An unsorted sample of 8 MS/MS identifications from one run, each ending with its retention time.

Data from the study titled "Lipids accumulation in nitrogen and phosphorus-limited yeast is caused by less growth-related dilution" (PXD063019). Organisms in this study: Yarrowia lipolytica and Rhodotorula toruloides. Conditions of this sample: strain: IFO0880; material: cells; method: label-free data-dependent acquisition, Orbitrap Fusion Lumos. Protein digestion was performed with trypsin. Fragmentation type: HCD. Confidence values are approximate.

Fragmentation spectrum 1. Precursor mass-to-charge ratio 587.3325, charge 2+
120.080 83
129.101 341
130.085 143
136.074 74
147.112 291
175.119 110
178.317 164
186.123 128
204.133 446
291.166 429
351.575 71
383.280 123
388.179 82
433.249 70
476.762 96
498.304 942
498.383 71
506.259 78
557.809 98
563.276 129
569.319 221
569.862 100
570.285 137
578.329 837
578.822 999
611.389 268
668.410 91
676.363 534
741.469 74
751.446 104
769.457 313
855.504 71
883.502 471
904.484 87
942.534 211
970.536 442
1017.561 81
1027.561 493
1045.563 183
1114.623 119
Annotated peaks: 147.112 y1 +K | 204.133 y2 +G | 291.166 y3 +S | 506.259 y5 +TN | 563.276 y6 +G | 676.363 y7 +I | 904.484 y9 +LD | 1017.561 y10 +L | 383.280 b3 +RLL | 498.304 b4 +D | 611.389 b5 +I | 668.410 b6 +G | 769.457 b7 +T | 883.502 b8 +N | 970.536 b9 +S | 1027.561 b10 +G | 129.101 y1-H2O | 130.085 y1-NH3 | 186.123 y2-H2O | 388.179 y4-NH3 | 751.446 b7-H2O | 433.249 b8-H2O++ | 476.762 b9-H2O++ | 855.504 a8 | 942.534 a9 | 578.329 parent-H2O++ | 578.822 parent-NH3++
Interpretation: RLLDIGTNSGK
Confidence: 99%
Retention time: 38.0 min

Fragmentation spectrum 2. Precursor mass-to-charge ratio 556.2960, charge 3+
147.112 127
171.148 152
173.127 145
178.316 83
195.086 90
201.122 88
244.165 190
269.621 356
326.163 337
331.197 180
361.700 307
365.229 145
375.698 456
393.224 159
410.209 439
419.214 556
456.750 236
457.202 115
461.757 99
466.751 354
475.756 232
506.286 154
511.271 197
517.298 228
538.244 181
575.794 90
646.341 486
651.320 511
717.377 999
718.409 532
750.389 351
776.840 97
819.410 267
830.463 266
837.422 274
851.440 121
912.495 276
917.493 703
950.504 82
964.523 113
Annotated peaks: 147.112 y1 +K | 244.165 y2 +P | 331.197 y3 +S | 517.298 y5 +SV | 646.341 y6 +E | 717.377 y7 +A | 830.463 y8 +L | 917.493 y9 +S | 269.621 b4++ | 651.320 b5 +L | 326.163 b5++ | 750.389 b6 +V | 375.698 b6++ | 837.422 b7 +S | 419.214 b7++ | 950.504 b8 +L | 475.756 b8++ | 511.271 b9++ +A | 575.794 b10++ +E | 819.410 b7-H2O | 410.209 b7-H2O++ | 466.751 b8-H2O++ | 173.127 internal-SL-CO | 201.122 internal-SL
Interpretation: HREDLVSLAESVSPK
Confidence: 99%
Retention time: 59.4 min

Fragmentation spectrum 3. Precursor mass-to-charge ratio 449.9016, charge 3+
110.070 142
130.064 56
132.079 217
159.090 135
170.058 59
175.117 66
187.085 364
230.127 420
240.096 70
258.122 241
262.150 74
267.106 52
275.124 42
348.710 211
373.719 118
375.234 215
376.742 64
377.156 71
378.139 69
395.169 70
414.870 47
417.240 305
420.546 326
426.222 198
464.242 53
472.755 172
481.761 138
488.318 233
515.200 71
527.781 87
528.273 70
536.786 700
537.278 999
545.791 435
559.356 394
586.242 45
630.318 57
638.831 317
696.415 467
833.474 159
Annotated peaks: 175.117 y1 +R | 262.150 y2 +S | 375.234 y3 +L | 488.318 y4 +I | 559.356 y5 +A | 696.415 y6 +H | 348.710 y6++ | 833.474 y7 +H | 417.240 y7++ | 481.761 y8++ +E | 545.791 y9++ +Q | 638.831 y10++ +W | 426.222 y10+++ | 258.122 b2 +AW | 395.169 b6++ | 472.755 y8-H2O++ | 536.786 y9-H2O++ | 537.278 y9-NH3++ | 630.318 y10-NH3++ | 230.127 a2 | 267.106 internal-EH | 275.124 internal-HH | 110.070 imm. H | 159.090 imm. W
Interpretation: AWQEHHAILSR
Confidence: 99%
Retention time: 27.7 min

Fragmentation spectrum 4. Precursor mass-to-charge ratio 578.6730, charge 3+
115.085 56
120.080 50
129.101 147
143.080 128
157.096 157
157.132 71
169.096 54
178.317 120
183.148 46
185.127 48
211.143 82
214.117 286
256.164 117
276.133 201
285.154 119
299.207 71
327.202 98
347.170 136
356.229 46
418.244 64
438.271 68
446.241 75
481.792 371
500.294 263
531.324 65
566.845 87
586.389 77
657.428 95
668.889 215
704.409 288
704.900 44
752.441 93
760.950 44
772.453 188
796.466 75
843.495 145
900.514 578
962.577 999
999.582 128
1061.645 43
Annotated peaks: 438.271 y4 | 752.441 y7 +SAR | 962.577 y9 +PI | 481.792 y9++ | 1061.645 y10 +V | 531.324 y10++ | 566.845 y11++ +A | 668.889 y13++ +GF | 704.409 y14++ +A | 760.950 y15++ +L | 796.466 y16++ +A | 143.080 b2 +AA | 214.117 b3 +A | 327.202 b4 +L | 129.101 y1-H2O | 115.085 a2 | 299.207 a4 | 157.132 internal-AL-CO | 183.148 internal-PI-CO | 185.127 internal-AL | 211.143 internal-PI | 256.164 internal-AAL | 276.133 internal-AGF | 347.170 internal-AGFA | 120.080 imm. F
Interpretation: AAALAGFAVPISARPPPK
Confidence: 99%
Retention time: 64.5 min

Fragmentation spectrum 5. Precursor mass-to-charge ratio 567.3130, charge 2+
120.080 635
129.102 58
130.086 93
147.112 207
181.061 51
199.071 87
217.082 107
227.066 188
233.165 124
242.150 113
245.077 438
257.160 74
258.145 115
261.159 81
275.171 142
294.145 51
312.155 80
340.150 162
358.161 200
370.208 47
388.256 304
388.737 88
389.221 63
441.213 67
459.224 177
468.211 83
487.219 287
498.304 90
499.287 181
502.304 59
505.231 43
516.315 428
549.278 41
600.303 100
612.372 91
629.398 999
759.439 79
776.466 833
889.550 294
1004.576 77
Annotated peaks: 147.112 y1 +K | 275.171 y2 +Q | 388.256 y3 +L | 516.315 y4 +Q | 629.398 y5 +L | 776.466 y6 +F | 388.737 y6++ | 889.550 y7 +L | 1004.576 y8 +D | 245.077 b2 +ED | 358.161 b3 +L | 505.231 b4 +F | 129.102 y1-H2O | 130.086 y1-NH3 | 257.160 y2-H2O | 258.145 y2-NH3 | 498.304 y4-H2O | 499.287 y4-NH3 | 612.372 y5-NH3 | 759.439 y6-NH3 | 227.066 b2-H2O | 340.150 b3-H2O | 487.219 b4-H2O | 600.303 b5-H2O | 217.082 a2 | 233.165 internal-LF-CO | 242.150 internal-LQ | 261.159 internal-LF | 370.208 internal-QLQ | 389.221 internal-FLQ | 502.304 internal-LFLQ | 120.080 imm. F
Interpretation: EDLFLQLQK
Confidence: 99%
Retention time: 66.5 min

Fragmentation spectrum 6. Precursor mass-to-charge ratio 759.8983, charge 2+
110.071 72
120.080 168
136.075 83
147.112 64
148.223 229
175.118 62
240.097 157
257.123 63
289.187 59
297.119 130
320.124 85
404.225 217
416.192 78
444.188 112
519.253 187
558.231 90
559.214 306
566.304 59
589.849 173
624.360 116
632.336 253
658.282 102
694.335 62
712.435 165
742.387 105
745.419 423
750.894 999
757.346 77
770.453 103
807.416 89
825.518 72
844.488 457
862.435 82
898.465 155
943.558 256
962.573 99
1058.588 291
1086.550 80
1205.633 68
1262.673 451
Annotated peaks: 175.118 y1 +R | 404.225 y4 +TAG | 519.253 y5 +D | 632.336 y6 +I | 745.419 y7 +L | 844.488 y8 +V | 943.558 y9 +V | 1058.588 y10 +D | 1262.673 y12 +GF | 257.123 b2 +QQ | 240.097 b2-NH3 | 297.119 b3-NH3 | 444.188 b4-NH3 | 558.231 b5-H2O | 559.214 b5-NH3 | 658.282 b6-NH3 | 757.346 b7-NH3 | 750.894 parent-H2O++ | 320.124 internal-GFD | 120.080 imm. F
Interpretation: QQGFDVVLIDTAGR
Confidence: 99%
Retention time: 72.2 min

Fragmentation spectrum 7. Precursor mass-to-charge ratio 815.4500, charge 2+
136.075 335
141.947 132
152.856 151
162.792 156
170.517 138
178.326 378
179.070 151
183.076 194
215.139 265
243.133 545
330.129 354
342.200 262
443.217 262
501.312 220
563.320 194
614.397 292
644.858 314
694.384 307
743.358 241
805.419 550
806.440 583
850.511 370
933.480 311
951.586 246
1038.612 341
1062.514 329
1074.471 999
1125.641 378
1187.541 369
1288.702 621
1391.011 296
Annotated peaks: 501.312 y5 | 614.397 y6 +I | 850.511 y8 +HV | 951.586 y9 +T | 1038.612 y10 +S | 1125.641 y11 +S | 563.320 y11++ | 1288.702 y12 +Y | 644.858 y12++ | 694.384 y13++ +V | 243.133 b2 +EL | 342.200 b3 +V | 215.139 a2 | 806.440 parent-H2O++ | 136.075 imm. Y
Interpretation: ELVYSSTHVIGVGIR
Confidence: 99%
Retention time: 57.7 min

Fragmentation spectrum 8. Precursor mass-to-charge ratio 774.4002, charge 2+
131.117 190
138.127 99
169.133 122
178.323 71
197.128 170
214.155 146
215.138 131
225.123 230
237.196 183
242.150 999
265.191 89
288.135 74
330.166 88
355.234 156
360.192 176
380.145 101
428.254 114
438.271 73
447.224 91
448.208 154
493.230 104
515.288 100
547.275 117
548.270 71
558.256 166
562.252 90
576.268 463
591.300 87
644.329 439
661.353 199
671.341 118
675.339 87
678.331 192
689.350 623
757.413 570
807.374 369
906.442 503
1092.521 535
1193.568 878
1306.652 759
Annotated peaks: 591.300 y5 | 678.331 y6 +S | 807.374 y7 +E | 906.442 y8 +V | 1092.521 y9 +W | 1193.568 y10 +T | 1306.652 y11 +I | 242.150 b2 +LQ | 355.234 b3 +I | 225.123 b2-NH3 | 438.271 b4-H2O | 214.155 a2 | 197.128 internal-IT-H2O | 215.138 internal-IT | 288.135 internal-TW
Interpretation: LQITWVESSDLEK
Confidence: 99%
Retention time: 71.3 min